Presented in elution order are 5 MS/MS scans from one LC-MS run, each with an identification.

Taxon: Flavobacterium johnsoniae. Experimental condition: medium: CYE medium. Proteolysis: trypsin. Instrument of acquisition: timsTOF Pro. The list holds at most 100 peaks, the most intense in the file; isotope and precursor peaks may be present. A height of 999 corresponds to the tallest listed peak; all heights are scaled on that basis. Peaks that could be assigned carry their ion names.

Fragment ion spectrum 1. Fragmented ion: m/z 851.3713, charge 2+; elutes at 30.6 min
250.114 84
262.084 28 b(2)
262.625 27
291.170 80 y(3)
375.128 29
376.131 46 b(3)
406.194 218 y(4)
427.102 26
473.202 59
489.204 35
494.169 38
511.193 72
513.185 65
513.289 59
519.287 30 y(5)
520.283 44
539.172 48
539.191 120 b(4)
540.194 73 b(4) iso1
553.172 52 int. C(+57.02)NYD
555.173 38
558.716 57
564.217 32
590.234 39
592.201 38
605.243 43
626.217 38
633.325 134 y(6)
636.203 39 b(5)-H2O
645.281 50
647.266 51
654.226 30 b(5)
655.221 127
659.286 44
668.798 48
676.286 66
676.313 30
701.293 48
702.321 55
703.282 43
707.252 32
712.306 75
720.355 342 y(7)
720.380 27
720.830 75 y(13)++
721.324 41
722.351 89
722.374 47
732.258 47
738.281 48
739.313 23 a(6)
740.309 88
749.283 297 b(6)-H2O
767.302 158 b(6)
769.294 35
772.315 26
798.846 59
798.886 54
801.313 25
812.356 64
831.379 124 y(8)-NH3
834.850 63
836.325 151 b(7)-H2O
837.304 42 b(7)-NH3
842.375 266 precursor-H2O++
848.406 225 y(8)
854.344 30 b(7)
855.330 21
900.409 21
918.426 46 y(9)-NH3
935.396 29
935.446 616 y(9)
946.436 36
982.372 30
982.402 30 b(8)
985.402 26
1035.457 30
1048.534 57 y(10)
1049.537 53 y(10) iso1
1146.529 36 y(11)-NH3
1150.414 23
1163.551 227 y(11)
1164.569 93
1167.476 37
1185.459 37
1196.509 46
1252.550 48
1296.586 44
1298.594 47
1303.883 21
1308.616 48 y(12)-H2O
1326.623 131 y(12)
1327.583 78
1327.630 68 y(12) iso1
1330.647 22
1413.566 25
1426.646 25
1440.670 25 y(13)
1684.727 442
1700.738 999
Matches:
1. TC(+57.02)NYDLSQSNIDSGK (firm)
Chemical formula: C68H108N20O29S | Share of listed intensity explained: 47% | Bond coverage: 11 of 14

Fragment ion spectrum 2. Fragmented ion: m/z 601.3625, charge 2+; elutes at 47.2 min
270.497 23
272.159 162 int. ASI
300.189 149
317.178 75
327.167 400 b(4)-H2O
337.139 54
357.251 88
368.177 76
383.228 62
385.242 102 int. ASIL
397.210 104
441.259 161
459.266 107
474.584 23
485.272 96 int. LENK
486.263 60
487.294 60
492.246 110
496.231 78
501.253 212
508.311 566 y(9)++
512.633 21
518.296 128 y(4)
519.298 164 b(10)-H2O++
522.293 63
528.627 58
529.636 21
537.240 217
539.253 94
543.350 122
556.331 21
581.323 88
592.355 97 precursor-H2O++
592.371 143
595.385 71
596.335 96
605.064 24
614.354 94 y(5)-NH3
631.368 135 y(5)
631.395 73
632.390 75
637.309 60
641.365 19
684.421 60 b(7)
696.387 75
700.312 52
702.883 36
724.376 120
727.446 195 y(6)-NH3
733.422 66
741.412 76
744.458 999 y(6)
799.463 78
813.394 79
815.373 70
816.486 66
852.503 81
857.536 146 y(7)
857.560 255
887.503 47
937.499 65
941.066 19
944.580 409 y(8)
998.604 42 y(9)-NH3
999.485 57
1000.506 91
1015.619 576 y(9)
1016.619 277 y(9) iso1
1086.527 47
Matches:
1. SVASILLENKK (firm)
Chemical formula: C53H96N14O17 | Share of listed intensity explained: 53% | Bond coverage: 6 of 10
Further peaks fit a co-eluting peptide: LSSVLYASM(+15.99)GR, 2+, precursor 600.31. Ions: 537.240 -> y(5), 700.312 -> y(6), 813.394 -> y(7), 999.485 -> y(9), 1086.527 -> y(10)

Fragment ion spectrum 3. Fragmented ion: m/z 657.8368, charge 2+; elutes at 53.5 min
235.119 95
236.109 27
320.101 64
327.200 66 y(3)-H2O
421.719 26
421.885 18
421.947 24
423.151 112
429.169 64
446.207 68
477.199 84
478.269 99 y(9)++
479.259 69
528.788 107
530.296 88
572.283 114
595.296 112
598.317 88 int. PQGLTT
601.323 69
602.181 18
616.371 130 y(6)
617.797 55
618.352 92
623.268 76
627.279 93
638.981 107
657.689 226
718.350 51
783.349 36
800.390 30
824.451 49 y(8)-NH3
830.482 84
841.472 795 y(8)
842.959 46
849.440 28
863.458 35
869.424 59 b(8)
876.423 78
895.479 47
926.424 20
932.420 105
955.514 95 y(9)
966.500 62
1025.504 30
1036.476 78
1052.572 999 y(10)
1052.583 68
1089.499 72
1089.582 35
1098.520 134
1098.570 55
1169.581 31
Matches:
1. DFPNPQGLTTPK (good)
Chemical formula: C59H91N15O19 | Share of listed intensity explained: 45% | Bond coverage: 5 of 11

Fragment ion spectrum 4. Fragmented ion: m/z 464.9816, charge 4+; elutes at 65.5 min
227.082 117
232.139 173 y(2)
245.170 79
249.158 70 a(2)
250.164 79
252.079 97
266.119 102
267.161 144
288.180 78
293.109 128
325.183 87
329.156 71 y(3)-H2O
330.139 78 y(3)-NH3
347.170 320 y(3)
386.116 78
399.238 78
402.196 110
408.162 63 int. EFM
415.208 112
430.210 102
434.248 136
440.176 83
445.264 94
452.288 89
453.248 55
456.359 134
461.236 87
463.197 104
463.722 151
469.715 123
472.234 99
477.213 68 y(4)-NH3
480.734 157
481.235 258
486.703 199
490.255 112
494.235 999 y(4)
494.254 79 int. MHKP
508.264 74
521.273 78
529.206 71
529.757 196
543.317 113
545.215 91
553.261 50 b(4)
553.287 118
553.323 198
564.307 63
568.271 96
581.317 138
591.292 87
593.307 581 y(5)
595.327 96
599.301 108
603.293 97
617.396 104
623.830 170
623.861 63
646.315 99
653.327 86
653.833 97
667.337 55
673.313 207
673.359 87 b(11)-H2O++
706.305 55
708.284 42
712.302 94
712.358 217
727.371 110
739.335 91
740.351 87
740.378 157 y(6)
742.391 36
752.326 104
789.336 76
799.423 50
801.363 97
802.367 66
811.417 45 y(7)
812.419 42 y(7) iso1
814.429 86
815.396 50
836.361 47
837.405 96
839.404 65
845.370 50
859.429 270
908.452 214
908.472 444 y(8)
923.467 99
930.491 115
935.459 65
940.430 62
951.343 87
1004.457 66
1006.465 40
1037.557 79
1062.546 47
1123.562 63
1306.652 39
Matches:
1. IYEFMHKPAFVFDGR (firm)
Chemical formula: C89H125N21O21S | Share of listed intensity explained: 28% | Bond coverage: 8 of 14

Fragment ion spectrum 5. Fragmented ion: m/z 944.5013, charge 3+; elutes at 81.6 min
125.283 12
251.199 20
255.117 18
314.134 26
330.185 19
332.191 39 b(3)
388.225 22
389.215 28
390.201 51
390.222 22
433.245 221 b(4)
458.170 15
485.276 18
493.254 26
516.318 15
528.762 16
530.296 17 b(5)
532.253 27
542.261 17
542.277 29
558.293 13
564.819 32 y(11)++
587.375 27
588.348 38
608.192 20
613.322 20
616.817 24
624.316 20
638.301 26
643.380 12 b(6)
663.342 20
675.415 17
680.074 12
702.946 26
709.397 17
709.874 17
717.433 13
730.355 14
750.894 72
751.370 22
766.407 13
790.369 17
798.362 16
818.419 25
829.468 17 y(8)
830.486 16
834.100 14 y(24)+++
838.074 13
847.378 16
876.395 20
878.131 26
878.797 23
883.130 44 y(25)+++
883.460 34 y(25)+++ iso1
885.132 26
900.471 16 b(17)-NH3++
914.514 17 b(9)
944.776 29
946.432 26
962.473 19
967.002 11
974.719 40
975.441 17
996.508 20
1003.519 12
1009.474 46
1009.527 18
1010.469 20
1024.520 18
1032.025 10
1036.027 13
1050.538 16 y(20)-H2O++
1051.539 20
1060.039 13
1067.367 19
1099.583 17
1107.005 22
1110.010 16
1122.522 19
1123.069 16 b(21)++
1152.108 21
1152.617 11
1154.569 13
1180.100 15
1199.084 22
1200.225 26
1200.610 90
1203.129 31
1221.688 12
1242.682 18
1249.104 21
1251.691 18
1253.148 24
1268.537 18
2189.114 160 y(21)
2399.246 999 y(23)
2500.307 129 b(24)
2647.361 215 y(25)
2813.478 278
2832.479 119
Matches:
1. AIFTPIAAEFEANEAKIDAELIAAQGK (good)
Chemical formula: C128H203N31O41 | Share of listed intensity explained: 48% | Bond coverage: 10 of 26